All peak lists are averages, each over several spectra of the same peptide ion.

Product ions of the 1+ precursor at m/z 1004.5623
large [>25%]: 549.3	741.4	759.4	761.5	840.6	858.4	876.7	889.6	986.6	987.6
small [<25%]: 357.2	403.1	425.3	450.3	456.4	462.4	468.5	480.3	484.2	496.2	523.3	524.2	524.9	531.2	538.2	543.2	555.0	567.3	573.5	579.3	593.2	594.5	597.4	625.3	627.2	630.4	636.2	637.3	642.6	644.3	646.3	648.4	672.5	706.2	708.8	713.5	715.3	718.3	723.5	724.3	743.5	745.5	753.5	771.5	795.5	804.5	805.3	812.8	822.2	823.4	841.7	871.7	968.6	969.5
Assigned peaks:
- b3 or y3-H2O, 357.2
- b4, 456.4
- y4, 462.4
- y5, 549.3
- b6 or y6-H2O, 630.4
- y6, 648.4
- b7-H2O, 741.4
- y7-H2O, 743.5
- b7, 759.4
- y7, 761.5
- b8-H2O, 840.6
- b8-H2O iso1, 841.7
- b8, 858.4
- y8, 889.6
- precursor-H2O, 986.6
ID: DKLVSSEVK
Posterior probability: 99%
Chemical formula: C43H77N11O16
Calculated mass: 1003.5550 Da
Share of listed intensity explained: 53%
Taxon: Escherichia coli

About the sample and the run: Biological source: Escherichia coli. The technique used to fragment the peptides was CID. Fragments were measured at unit resolution, so match them within 0.5 m/z.